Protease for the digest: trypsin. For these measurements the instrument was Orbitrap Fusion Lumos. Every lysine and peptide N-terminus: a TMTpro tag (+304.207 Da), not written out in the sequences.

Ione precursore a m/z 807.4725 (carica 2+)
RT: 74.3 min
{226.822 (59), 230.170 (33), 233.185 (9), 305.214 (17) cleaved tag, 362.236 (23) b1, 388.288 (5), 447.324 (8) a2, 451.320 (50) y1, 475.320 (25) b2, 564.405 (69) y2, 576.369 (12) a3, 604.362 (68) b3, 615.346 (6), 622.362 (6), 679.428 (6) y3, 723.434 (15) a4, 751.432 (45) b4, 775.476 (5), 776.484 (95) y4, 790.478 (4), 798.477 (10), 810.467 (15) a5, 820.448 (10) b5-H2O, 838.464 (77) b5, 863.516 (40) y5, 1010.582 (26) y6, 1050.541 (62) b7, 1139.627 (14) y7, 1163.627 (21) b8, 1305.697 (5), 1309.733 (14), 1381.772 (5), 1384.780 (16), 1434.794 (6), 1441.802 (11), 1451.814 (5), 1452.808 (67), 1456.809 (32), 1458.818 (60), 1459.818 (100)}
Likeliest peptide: GLEFSPDLK [very strong, 99%]
Monoisotopic mass: 1612.9322 Da; Error: -1.1 ppm; Intensity explained: 60%; Cleavages seen: 8 of 8; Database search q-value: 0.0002; Measured neutral mass: 1612.930 Da; Order taken from the database: none